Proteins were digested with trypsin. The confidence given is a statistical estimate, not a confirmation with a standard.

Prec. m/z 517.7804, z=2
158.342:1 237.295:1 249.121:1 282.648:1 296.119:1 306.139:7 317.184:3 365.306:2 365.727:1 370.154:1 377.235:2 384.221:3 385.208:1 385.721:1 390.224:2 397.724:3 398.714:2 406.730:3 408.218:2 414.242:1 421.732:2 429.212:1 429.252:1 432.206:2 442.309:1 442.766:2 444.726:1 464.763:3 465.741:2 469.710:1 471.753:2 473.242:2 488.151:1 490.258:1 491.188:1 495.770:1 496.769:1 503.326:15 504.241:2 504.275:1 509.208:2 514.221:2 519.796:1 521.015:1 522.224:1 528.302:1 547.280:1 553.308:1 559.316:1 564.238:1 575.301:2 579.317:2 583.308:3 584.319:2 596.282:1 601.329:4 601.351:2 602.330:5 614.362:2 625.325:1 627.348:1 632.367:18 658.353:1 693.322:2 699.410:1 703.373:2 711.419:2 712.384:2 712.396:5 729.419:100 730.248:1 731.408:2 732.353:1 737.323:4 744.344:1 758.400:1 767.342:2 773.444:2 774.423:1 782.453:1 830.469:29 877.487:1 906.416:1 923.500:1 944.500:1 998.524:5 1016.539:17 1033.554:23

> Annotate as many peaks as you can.
  503.326 y4
  632.367 y5 +E
  729.419 y6 +P
  830.469 y7 +T
  306.139 b3 +GFT
  732.353 b7
  444.726 b8^2+ +R
  614.362 y5-H2O
  711.419 y6-H2O
  712.396 y6-NH3
  406.730 y7-H2O^2+
  514.221 b5-H2O
  249.121 internal FT

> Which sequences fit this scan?
GFTPESIRK
Confidence: 99%

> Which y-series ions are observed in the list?
y4, y5, y6 and y7.